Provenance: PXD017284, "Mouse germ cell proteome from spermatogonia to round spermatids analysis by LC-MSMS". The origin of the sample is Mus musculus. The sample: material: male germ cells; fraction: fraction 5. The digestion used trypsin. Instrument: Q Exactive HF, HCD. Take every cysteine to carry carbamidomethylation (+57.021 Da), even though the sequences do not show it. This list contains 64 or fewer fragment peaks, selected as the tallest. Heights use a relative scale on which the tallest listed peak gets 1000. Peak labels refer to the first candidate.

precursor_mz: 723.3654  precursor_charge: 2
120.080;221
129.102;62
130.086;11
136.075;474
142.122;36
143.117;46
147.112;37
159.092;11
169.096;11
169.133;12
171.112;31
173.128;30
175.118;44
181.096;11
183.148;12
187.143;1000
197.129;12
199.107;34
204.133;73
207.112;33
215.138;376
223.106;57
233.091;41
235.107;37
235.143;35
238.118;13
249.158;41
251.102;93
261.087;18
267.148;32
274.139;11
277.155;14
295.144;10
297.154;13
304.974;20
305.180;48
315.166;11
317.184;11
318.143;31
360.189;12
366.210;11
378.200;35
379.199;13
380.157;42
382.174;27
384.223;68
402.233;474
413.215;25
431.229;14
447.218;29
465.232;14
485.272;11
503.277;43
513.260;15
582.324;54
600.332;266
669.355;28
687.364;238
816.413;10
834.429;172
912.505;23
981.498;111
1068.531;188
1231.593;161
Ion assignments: 147.112 = y1, 204.133 = y2, 305.180 = y3, 402.233 = y4, 503.277 = y5, 600.332 = y6, 687.364 = y7, 834.429 = y8, 981.498 = y9, 1068.531 = y10, 1231.593 = y11, 215.138 = b2, 378.200 = b3, 465.232 = b4, 129.102 = y1-H2O, 130.086 = y1-NH3, 384.223 = y4-H2O, 485.272 = y5-H2O, 582.324 = y6-H2O, 669.355 = y7-H2O, 816.413 = y8-H2O, 197.129 = b2-H2O, 360.189 = b3-H2O, 447.218 = b4-H2O, 187.143 = a2, 171.112 = internal PT-CO, 181.096 = internal PT-H2O, 199.107 = internal PT, 207.112 = internal SF-CO, 223.106 = internal YS-CO, 233.091 = internal YS-H2O, 235.107 = internal SF, 249.158 = internal LY-CO, 251.102 = internal YS, 267.148 = internal FF-CO, 277.155 = internal LY, 295.144 = internal FF, 382.174 = internal SFF, 120.080 = immonium F, 136.075 = immonium Y
Sequence: TLYSFFSPTPTGK - confident, 99%
Modified residues: none; Molecular formula: C69H100N14O20; Explained intensity: 90%; Cleavages seen: 11 of 12; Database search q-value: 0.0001; Organism: Mus musculus; Observed mass: 1444.716 Da; Order not shown by the fragments: T1-L2